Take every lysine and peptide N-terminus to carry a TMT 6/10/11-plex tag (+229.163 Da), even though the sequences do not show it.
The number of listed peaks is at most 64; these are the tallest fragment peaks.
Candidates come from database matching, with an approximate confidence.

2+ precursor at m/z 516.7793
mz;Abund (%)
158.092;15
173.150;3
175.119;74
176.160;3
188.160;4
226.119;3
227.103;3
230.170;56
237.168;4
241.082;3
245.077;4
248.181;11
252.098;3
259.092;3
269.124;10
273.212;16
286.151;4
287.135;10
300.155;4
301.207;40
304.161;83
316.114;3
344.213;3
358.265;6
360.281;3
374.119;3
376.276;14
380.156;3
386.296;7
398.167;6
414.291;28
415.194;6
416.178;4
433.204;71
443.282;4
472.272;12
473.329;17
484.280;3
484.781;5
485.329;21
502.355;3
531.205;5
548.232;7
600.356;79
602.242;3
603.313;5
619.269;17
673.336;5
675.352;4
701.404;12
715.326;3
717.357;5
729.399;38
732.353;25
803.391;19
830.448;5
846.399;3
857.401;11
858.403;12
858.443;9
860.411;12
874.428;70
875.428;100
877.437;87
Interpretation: ALADEER
Confidence: 99%
Not ruled out: nothing close
Molecular formula: C40[13C]4H74N11[15N]O16
Mass error: -0.9 ppm
Bonds covered: 6 of 6
Observed mass: 1031.544 Da
Order not fixed by the main ion series: none
Peak identities: 175.119 (y1+), 304.161 (y2+), 433.204 (y3+), 548.232 (y4+), 619.269 (y5+), 732.353 (y6+), 301.207 (b1+), 414.291 (b2+), 485.329 (b3+), 600.356 (b4+), 729.399 (b5+), 858.443 (b6+), 158.092 (y1-NH3+), 286.151 (y2-H2O+), 287.135 (y2-NH3+), 415.194 (y3-H2O+), 416.178 (y3-NH3+), 531.205 (y4-NH3+), 602.242 (y5-NH3+), 715.326 (y6-NH3+), 273.212 (a1+), 386.296 (a2+), 701.404 (a5+), 830.448 (a6+), 241.082 (int EE-H2O), 245.077 (int DE), 259.092 (int EE), 300.155 (int LAD), 316.114 (int ADE), 374.119 (int DEE), 230.170 (intact tag)

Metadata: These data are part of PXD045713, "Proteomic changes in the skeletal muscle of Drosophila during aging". The sample was obtained from Drosophila melanogaster. Recorded for this sample: run type: fraction series; strain: w1118; material: thorax (skeletal muscle), male; mixed conditions: age 1 week and 8 weeks; fraction: 2. Cleavage enzyme: trypsin. Which instrument and fragmentation? Orbitrap Fusion and HCD.